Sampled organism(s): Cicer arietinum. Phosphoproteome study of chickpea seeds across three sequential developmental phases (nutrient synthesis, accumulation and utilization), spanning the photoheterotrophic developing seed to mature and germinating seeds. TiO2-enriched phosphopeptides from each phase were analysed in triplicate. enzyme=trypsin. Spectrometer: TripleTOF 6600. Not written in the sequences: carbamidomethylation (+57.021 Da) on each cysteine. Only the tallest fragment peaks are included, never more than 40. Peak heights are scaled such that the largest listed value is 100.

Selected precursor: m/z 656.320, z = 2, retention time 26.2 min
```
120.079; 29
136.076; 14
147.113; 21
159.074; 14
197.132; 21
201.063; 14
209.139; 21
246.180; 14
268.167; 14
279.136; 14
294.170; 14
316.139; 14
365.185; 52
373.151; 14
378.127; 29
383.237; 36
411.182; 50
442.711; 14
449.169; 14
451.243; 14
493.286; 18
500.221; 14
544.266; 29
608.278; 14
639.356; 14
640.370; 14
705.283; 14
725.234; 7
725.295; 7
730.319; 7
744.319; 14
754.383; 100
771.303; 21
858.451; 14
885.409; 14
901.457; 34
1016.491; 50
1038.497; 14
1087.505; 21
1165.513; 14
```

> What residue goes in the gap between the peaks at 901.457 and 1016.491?
The interval measures 115.034 and matches aspartate (D), residue mass 115.027.

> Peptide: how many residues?
Its length is 11 residues.

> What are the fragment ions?
147.113	y1 +K
246.180	y2 +V
383.237	y3 +H
639.356	y5 +QQ
754.383	y6 +D
901.457	y7 +F
1016.491	y8 +D
1087.505	y9 +A
544.266	y9^2
411.182	b4
1165.513	b10
493.286	y4-18
442.711	y7-17^2
500.221	y8-17^2
279.136	b3-17
197.132	a2
268.167	a3
378.127	int(DFD)
449.169	int(ADFD)
120.079	F immonium

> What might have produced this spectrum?
(-17.03)-QLADFDQQHVK
ID confidence: high